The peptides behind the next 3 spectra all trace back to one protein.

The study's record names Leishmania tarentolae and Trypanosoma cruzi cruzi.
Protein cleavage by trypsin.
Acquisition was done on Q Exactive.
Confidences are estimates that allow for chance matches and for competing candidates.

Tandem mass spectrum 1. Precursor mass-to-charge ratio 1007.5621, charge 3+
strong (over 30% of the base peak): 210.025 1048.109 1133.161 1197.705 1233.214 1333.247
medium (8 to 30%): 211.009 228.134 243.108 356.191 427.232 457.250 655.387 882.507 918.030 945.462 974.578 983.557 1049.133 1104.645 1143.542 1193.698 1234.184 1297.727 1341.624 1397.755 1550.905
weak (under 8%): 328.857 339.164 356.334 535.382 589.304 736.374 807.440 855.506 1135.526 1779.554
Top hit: LNQAEAEGIFLAGRPFIPLQTVVVPQGR (high)
Explained peaks: [(228.13, "b2"), (243.11, "int. NQ"), (339.16, "b3-NH3"), (356.19, "b3"), (427.23, "b4"), (457.25, "y4"), (655.39, "y6"), (855.51, "y8"), (882.51, "y16++"), (918.03, "y17++"), (974.58, "y18++"), (983.56, "y9"), (1048.11, "y19++"), (1104.65, "y20++"), (1133.16, "y21++"), (1193.70, "y11"), (1197.71, "y22++"), (1233.21, "y23++"), (1297.73, "y24++"), (1333.25, "y25++"), (1550.91, "y14")]

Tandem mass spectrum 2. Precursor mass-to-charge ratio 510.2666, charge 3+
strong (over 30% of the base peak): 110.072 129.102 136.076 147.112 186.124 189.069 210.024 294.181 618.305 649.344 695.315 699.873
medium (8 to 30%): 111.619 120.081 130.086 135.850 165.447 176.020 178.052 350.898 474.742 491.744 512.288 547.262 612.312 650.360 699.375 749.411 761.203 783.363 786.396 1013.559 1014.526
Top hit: MGAGKANIHHFAFK (high)
Explained peaks: [(110.07, "Imm-H"), (120.08, "Imm-F"), (129.10, "y1-H2O"), (130.09, "y1-NH3"), (147.11, "y1"), (189.07, "b2"), (294.18, "y2"), (512.29, "y4"), (618.31, "b12++"), (649.34, "y5"), (699.38, "y13++"), (786.40, "y6")]

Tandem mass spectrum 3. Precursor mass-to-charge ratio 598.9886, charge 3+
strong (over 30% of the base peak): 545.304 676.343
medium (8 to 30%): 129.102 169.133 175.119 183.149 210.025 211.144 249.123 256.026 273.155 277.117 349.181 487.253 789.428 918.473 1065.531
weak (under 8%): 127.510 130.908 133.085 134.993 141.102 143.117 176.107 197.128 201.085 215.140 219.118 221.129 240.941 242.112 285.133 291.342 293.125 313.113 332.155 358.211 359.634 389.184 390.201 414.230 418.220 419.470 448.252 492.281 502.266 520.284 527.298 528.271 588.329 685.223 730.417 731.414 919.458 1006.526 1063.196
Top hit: FTTGIPLFEIMPVSSR (high)
Explained peaks: [(169.13, "int. PV-CO"), (175.12, "y1"), (183.15, "int. IP-CO"), (197.13, "int. PV"), (211.14, "int. IP"), (221.13, "a2"), (249.12, "b2"), (273.16, "y5++"), (277.12, "int. FE"), (332.16, "b3-H2O"), (349.18, "y3"), (358.21, "int. PLF"), (389.18, "b4-H2O"), (390.20, "int. LFE"), (448.25, "y4"), (487.25, "int. PLFE"), (502.27, "b5-H2O"), (527.30, "y5-H2O"), (528.27, "y5-NH3"), (545.30, "y5"), (676.34, "y6"), (730.42, "b7"), (789.43, "y7"), (918.47, "y8"), (1006.53, "b9"), (1065.53, "y9")]

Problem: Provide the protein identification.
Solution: Putative 50S ribosomal protein L16 (C3747_101g14, A0A2V2X0U1, Trypanosoma cruzi).

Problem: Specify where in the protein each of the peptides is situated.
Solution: MGAGKANIHHFAFK (100-113), FTTGIPLFEIMPVSSR (114-129), LNQAEAEGIFLAGRPFIPLQTVVVPQGR (131-158).

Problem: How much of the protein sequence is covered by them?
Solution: They account for 58 of the protein's 166 residues (35%).